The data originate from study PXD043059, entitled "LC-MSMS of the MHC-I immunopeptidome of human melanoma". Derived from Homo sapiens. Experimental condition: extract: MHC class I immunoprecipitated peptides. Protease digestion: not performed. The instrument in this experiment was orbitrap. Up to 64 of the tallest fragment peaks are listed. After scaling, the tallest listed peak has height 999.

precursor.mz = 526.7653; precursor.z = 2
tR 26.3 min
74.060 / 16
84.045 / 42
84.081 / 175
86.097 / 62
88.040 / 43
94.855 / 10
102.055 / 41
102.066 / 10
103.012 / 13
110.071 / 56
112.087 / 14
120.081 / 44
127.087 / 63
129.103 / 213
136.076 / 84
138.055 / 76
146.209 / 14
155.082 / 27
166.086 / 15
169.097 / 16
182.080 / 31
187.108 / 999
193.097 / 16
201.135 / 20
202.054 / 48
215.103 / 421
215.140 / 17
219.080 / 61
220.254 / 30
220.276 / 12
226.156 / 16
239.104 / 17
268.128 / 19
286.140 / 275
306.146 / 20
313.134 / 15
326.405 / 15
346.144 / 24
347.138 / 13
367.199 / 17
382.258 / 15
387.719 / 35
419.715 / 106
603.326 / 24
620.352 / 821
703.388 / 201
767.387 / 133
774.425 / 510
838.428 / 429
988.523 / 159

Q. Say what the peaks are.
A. y1 +Y 182.080, y2 +G 239.104, y3 +K 367.199, y5 +PR 620.352, y6 +M(ox) 767.387, y7 +A 838.428, y7^2 419.715, b2 +DV 215.103, b3 +A 286.140, y5-17 603.326, y6-64 703.388, y7-64 774.425, y7-64^2 387.719, b3-18 268.128, a1 88.040, a2 187.108, internal AM(ox) 219.080, internal PRK 382.258, Imm-K-17 84.081, Imm-R-17 112.087, Imm-Y 136.076

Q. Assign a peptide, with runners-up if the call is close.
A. DVAM(ox)PRKGY
Assignment confidence: near certain, 99%